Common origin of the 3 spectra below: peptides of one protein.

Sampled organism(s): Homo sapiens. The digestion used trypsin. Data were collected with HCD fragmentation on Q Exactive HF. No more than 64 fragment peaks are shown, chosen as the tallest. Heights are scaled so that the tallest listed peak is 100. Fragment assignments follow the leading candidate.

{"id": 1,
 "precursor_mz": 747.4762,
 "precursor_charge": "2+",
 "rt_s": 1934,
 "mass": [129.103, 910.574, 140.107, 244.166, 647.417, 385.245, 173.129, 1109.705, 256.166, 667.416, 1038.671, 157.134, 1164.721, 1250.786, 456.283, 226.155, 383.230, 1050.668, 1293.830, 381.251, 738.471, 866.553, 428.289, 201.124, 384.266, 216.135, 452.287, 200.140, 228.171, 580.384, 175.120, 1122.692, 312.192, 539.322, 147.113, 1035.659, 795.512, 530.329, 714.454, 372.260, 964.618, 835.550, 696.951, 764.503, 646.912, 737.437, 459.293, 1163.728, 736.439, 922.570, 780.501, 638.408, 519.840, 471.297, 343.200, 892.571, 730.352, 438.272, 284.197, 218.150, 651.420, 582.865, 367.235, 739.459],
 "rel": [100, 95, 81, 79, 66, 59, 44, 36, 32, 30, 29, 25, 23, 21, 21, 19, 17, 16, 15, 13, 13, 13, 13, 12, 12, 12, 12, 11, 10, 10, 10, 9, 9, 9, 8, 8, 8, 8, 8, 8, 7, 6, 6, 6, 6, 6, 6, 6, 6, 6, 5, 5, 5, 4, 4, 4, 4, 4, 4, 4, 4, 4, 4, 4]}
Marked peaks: 147.113 y1 +K; 244.166 y2 +P; 372.260 y3 +K; 459.293 y4 +S; 530.329 y5 +A; 714.454 y6 +K(prop); 910.574 y8 +PV; 1038.671 y9 +K; 519.840 y9++; 1109.705 y10 +A; 1293.830 y11 +K(prop); 647.417 y11++; 696.951 y12++ +V; 201.124 b2 +TV; 385.245 b3 +K(prop); 456.283 b4 +A; 780.501 b7 +KPV; 964.618 b8 +K(prop); 1035.659 b9 +A; 1122.692 b10 +S; 1250.786 b11 +K; 129.103 y1-H2O; 226.155 y2-H2O; 795.512 y7-H2O; 892.571 y8-H2O; 638.408 y11-H2O++; 367.235 b3-H2O; 438.272 b4-H2O; 173.129 a2; 428.289 a4; 738.471 precursor-H2O++; 200.140 int. AK; 216.135 int. SK; 228.171 int. K(prop)A-CO; 256.166 int. K(prop)A; 284.197 int. VK(prop); 343.200 int. K(prop)AS; 381.251 int. PVK(prop); 452.287 int. PVK(prop)A; 471.297 int. K(prop)ASK; 539.322 int. PVK(prop)AS; 667.416 int. PVK(prop)ASK
Proposed peptides:
1. TVK(prop)AKPVK(prop)ASKPK, fairly confident, 90%

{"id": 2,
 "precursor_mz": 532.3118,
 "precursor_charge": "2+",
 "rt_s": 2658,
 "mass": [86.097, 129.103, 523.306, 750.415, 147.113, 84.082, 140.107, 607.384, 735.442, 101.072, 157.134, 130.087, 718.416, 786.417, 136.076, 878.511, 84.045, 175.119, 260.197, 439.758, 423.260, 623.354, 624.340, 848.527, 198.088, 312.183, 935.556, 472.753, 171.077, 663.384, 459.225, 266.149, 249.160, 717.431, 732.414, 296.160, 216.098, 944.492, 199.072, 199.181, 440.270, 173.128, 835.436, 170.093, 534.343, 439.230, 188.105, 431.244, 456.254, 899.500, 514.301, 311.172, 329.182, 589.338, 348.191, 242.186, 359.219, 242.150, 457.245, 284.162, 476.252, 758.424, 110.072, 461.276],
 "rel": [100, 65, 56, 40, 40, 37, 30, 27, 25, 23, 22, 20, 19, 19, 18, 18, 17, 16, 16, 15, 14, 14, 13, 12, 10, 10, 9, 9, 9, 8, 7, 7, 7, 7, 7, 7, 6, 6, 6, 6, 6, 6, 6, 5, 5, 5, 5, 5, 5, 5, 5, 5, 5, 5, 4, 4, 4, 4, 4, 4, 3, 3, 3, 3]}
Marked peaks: 147.113 y1 +K; 260.197 y2 +I; 423.260 y3 +Y; 607.384 y4 +K(prop); 735.442 y5 +Q; 848.527 y6 +I; 935.556 y7 +S; 216.098 b2 +QS; 329.182 b3 +I; 457.245 b4 +Q; 129.103 y1-H2O; 130.087 y1-NH3; 242.186 y2-H2O; 718.416 y5-NH3; 198.088 b2-H2O; 199.072 b2-NH3; 311.172 b3-H2O; 439.230 b4-H2O; 623.354 b5-H2O; 624.340 b5-NH3; 312.183 b5-H2O++; 786.417 b6-H2O; 899.500 b7-H2O; 101.072 a1; 188.105 a2; 523.306 precursor-H2O++; 242.150 int. IQ; 348.191 int. K(prop)Y; 461.276 int. K(prop)YI; 476.252 int. QK(prop)Y; 589.338 int. IQK(prop)Y; 84.045 Imm-Q-NH3; 84.082 Imm-K-NH3; 86.097 Imm-L/I; 136.076 Imm-Y
Proposed peptides:
1. QSIQK(prop)YIK, fairly confident, 90%

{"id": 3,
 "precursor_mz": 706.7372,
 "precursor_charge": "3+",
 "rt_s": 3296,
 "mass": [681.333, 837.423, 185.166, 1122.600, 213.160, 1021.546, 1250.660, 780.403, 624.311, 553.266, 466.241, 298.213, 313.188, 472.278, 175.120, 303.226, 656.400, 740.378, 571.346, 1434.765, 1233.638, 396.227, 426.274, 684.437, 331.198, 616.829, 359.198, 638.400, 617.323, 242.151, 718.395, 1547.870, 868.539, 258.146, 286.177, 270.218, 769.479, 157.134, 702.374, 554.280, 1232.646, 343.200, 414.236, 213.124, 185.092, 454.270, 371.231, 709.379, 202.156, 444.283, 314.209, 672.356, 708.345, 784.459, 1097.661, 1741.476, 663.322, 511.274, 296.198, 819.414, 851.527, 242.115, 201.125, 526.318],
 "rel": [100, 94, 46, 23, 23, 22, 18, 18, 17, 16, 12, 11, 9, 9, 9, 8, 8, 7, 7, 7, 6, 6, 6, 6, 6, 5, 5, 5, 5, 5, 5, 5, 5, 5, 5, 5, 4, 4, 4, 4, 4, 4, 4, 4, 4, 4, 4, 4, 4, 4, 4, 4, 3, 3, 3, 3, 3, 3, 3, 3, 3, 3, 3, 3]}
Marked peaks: 175.120 y1 +R; 466.241 y4 +GSF; 553.266 y5 +S; 624.311 y6 +A; 681.333 y7 +G; 780.403 y8 +V; 837.423 y9 +G; 1021.546 y10 +K(prop); 511.274 y10++; 1122.600 y11 +T; 1250.660 y12 +Q; 1434.765 y13 +K(prop); 1547.870 y14 +L; 213.160 b2 +LV; 314.209 b3 +T; 472.278 b5 +TG; 571.346 b6 +V; 684.437 b7 +L; 1097.661 b10 +K(prop)QT; 663.322 y7-H2O; 819.414 y9-H2O; 1232.646 y12-H2O; 1233.638 y12-NH3; 616.829 y12-H2O++; 617.323 y12-NH3++; 709.379 y13-NH3++; 296.198 b3-H2O; 454.270 b5-H2O; 851.527 b8-NH3; 185.166 a2; 444.283 a5; 201.125 int. VT; 242.151 int. K(prop)G; 258.146 int. TGV; 270.218 int. LK(prop)-CO; 286.177 int. TK(prop); 298.213 int. LK(prop); 313.188 int. K(prop)Q; 343.200 int. TK(prop)G; 371.231 int. TGVL; 396.227 int. K(prop)QT-H2O; 414.236 int. K(prop)QT; 426.274 int. LK(prop)Q
Proposed peptides:
1. LVTTGVLK(prop)QTK(prop)GVGASGSFR, fairly confident, 90%

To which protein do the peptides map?
Histone H1.0 (H1-0, P07305).

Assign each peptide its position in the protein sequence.
QSIQKYIK (48-55), LVTTGVLKQTKGVGASGSFR (75-94), TVKAKPVKASKPK (162-174).

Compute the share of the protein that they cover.
Sequence coverage: 41/194 residues, 21%.